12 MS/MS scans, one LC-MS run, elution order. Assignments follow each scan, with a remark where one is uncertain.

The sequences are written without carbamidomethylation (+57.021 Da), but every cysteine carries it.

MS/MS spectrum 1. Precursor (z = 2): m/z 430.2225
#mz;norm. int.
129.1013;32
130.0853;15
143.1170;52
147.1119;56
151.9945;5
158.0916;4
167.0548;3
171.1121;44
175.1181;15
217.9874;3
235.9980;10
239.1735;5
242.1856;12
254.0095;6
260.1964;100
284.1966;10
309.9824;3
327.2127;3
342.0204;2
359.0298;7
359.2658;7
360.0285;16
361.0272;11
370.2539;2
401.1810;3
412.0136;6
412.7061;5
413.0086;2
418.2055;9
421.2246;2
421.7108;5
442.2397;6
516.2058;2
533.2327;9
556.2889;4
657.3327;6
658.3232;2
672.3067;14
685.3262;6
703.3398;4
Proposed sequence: GIRDNER
Probability: 98%
Alternative assignments: -
Mods: none
Calculated mass: 858.4308 Da
Peak annotations:
143.1170  a2
171.1121  b2
175.1181  y1
672.3067  y5-NH3
533.2327  y4
418.2055  y3
685.3262  b6
657.3327  a6
442.2397  b4
421.7108  parent-NH3(2+)
556.2889  b5
158.0916  y1-NH3
327.2127  b3
401.1810  y3-NH3
516.2058  y4-NH3
421.2246  parent-H2O(2+)

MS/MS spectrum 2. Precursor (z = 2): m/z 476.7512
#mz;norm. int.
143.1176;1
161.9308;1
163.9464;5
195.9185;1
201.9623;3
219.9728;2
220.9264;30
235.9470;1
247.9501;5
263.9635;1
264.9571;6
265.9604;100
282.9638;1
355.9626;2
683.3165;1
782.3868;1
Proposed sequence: AVVDQQHR
Probability: 90%
Alternative assignments: -
Mods: none
Calculated mass: 951.4886 Da
Organism: Homo sapiens
Peak annotations:
782.3868  y6
143.1176  a2
683.3165  y5

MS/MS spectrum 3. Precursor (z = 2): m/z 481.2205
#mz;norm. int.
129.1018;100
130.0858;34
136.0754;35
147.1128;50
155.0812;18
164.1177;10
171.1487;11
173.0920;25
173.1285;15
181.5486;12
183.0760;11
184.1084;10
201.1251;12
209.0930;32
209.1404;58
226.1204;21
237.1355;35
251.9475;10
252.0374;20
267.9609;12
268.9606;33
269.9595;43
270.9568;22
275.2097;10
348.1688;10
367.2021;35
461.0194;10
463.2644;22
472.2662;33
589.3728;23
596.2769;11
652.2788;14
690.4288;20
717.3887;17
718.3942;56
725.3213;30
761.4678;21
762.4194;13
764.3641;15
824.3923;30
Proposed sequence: HVENDGYK
Probability: 99%
Alternative assignments: -
Mods: none
Calculated mass: 960.4301 Da
Organism: Homo sapiens
Peak annotations:
209.1404  a2
147.1128  y1
237.1355  b2
367.2021  y3
136.0754  imm. Y
130.0858  y1-NH3
725.3213  y6
824.3923  y7
652.2788  b6
596.2769  y5
348.1688  b3-H2O

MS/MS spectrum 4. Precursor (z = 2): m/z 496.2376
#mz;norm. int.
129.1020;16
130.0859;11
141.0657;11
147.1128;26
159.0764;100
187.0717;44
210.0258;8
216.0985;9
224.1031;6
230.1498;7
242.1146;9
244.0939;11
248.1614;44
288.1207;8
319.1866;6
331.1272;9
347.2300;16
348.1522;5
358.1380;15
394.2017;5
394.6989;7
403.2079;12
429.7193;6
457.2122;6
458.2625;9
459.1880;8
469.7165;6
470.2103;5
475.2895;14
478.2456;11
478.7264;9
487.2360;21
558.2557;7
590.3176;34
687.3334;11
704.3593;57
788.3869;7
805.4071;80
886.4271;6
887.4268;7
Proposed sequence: DATNDQVTK
Probability: 99%
Alternative assignments: -
Mods: none
Calculated mass: 990.4618 Da
Organism: Homo sapiens
Peak annotations:
159.0764  a2
805.4071  y7
704.3593  y6
248.1614  y2
187.0717  b2
590.3176  y5
147.1128  y1
487.2360  parent-H2O(2+)
129.1020  y1-H2O
347.2300  y3
358.1380  internal NDQ
475.2895  y4
403.2079  y7(2+)
687.3334  y6-NH3
130.0859  y1-NH3
244.0939  internal DQ
216.0985  internal TN
331.1272  internal TND
458.2625  y4-NH3
459.1880  internal TNDQ
288.1207  b3
788.3869  y7-NH3
230.1498  y2-H2O
429.7193  y8-H2O(2+)
394.2017  y7-H2O(2+)

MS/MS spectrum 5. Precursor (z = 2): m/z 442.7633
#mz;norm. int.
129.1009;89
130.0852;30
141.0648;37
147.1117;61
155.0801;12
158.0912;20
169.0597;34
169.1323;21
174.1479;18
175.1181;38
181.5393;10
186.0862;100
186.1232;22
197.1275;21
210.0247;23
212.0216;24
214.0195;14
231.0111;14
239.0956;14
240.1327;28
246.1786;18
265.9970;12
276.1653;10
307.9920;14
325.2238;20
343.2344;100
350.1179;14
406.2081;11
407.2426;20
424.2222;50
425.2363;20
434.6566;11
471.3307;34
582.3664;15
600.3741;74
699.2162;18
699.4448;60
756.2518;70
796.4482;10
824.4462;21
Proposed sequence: ANVEKPVK
Probability: 99%
Alternative assignments: -
Mods: none
Calculated mass: 883.5127 Da
Peak annotations:
343.2344  y3
186.0862  b2
129.1009  y1-H2O
600.3741  y5
147.1117  y1
699.4448  y6
169.0597  b2-NH3
471.3307  y4
130.0852  y1-NH3
197.1275  internal PV
169.1323  internal PV-CO
407.2426  y7(2+)
325.2238  y3-H2O
158.0912  a2
246.1786  y2
582.3664  y5-H2O
796.4482  y7-NH3

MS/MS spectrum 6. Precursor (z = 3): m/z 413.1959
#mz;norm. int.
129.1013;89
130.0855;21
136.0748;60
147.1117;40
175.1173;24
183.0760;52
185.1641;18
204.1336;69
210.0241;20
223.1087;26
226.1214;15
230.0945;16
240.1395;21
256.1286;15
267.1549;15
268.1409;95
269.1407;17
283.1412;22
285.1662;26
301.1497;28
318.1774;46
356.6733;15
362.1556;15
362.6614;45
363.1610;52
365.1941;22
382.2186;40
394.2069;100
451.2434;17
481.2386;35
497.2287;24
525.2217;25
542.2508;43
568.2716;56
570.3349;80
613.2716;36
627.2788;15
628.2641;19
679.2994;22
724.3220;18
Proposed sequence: QRPCQSYNGK
Probability: 99%
Alternative assignments: -
Mods: only the fixed ones
Calculated mass: 1236.5670 Da
Organism: Homo sapiens
Peak annotations:
268.1409  b2-NH3
129.1013  y1-H2O
204.1336  y2
136.0748  imm. Y
568.2716  y5
318.1774  y3
542.2508  b4
147.1117  y1
382.2186  b3
481.2386  y4
301.1497  y3-NH3
285.1662  b2
525.2217  b4-NH3
365.1941  b3-NH3
679.2994  y6-NH3
130.0855  y1-NH3
267.1549  b2-H2O

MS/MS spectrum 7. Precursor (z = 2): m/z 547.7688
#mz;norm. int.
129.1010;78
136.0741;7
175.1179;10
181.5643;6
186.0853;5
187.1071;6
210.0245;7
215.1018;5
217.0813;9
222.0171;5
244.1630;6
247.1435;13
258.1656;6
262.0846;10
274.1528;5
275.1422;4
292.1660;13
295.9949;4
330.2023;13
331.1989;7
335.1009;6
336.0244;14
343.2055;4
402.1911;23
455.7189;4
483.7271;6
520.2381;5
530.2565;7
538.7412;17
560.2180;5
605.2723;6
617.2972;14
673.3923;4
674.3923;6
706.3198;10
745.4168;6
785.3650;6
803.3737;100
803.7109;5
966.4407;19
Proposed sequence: KYPTCNSPK
Probability: 99%
Alternative assignments: -
Mods: only the fixed ones
Calculated mass: 1093.5226 Da
Organism: Homo sapiens
Peak annotations:
803.3737  y7
129.1010  y1-H2O
402.1911  y7(2+)
966.4407  y8
292.1660  b2
262.0846  internal TC
706.3198  y6
136.0741  imm. Y
331.1989  y3
244.1630  y2
785.3650  y7-H2O
483.7271  y8(2+)
605.2723  y5
274.1528  b2-H2O
560.2180  internal PTCNS
275.1422  b2-NH3

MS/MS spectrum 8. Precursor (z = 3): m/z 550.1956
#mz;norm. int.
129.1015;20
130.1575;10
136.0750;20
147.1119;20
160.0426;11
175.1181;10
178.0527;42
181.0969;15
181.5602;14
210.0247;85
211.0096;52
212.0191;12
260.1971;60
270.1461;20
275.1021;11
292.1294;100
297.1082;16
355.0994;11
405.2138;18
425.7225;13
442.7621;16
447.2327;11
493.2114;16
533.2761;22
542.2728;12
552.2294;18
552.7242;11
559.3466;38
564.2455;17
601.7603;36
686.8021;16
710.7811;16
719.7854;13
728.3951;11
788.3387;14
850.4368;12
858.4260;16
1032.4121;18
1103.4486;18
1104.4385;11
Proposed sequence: not identified

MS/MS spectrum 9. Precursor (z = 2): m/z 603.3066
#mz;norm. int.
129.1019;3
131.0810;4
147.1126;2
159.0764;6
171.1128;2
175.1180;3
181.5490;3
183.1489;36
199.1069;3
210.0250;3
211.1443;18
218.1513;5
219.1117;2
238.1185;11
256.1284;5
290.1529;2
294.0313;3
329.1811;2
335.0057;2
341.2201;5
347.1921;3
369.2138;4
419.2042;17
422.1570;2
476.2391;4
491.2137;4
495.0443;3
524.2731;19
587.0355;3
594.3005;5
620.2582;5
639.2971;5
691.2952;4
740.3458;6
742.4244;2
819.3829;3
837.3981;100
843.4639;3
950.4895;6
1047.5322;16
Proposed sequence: GTPLPTYEEAK
Probability: 99%
Alternative assignments: -
Mods: none
Calculated mass: 1204.5976 Da
Organism: Homo sapiens
Peak annotations:
837.3981  y7
183.1489  internal PL-CO
524.2731  y9(2+)
211.1443  internal PL
419.2042  y7(2+)
1047.5322  y9
238.1185  b3-H2O
950.4895  y8
740.3458  y6
159.0764  b2
256.1284  b3
594.3005  parent-H2O(2+)
639.2971  y5
341.2201  a4
620.2582  internal PTYEE
218.1513  y2
476.2391  y4
491.2137  internal PTYE
131.0810  a2
369.2138  b4
691.2952  internal PTYEEA
819.3829  y7-H2O
129.1019  y1-H2O
347.1921  y3
199.1069  internal TP
147.1126  y1
422.1570  internal YEE
329.1811  y3-H2O
171.1128  internal TP-CO

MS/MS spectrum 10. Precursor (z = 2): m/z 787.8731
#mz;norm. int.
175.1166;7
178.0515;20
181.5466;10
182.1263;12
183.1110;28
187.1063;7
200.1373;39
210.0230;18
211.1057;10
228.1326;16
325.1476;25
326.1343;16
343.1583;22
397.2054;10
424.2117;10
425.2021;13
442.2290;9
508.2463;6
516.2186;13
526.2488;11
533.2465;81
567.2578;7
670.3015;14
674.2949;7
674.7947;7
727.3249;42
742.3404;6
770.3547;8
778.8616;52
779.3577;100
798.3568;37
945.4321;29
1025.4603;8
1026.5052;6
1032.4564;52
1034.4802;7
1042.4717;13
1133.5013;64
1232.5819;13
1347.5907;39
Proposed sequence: QVDVTSFAGHPCTR
Probability: 99%
Alternative assignments: -
Mods: only the fixed ones
Calculated mass: 1573.7307 Da
Organism: Homo sapiens
Peak annotations:
779.3577  parent-NH3(2+)
533.2465  y4
1133.5013  y10
778.8616  parent-H2O(2+)
1032.4564  y9
727.3249  y6
200.1373  a2
1347.5907  y12
798.3568  y7
945.4321  y8
325.1476  b3-H2O
343.1583  b3
228.1326  b2
326.1343  b3-NH3
670.3015  y5
1042.4717  b10
1232.5819  y11
516.2186  y4-NH3
425.2021  b4-NH3
526.2488  b5-NH3
424.2117  b4-H2O
211.1057  b2-NH3
442.2290  b4
1025.4603  b10-NH3
674.7947  y12(2+) isotope
175.1166  y1
567.2578  y10(2+)
674.2949  y12(2+)

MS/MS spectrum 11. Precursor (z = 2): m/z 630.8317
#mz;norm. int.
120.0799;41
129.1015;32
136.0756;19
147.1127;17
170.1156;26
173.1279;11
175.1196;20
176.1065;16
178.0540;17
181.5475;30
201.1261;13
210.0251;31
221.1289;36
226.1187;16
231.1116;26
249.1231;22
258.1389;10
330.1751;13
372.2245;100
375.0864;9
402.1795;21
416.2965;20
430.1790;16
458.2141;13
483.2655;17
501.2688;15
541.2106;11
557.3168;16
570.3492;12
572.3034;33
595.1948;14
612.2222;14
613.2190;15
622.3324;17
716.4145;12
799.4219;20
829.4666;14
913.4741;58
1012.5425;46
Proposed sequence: FTVNNLAEPQK
Probability: 99%
Alternative assignments: -
Mods: none
Calculated mass: 1259.6510 Da
Organism: Homo sapiens
Peak annotations:
372.2245  y3
913.4741  y8
1012.5425  y9
120.0799  imm. F
221.1289  a2
572.3034  y5
129.1015  y1-H2O
231.1116  b2-H2O
249.1231  b2
147.1127  y1
226.1187  internal PQ
501.2688  y4

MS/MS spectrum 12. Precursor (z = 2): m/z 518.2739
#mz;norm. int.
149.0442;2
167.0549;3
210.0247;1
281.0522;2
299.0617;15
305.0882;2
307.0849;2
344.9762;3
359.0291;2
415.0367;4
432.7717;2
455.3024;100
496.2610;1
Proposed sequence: no reliable match

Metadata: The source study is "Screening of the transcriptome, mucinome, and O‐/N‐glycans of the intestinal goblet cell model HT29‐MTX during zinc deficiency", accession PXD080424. Sampled organism(s): Homo sapiens. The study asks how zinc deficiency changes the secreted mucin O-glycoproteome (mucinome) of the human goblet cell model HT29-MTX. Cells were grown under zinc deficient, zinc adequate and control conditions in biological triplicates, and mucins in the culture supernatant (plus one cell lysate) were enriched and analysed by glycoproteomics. Proteins were proteolysed with trypsin. Instrument and fragmentation method: Orbitrap Eclipse, HCD.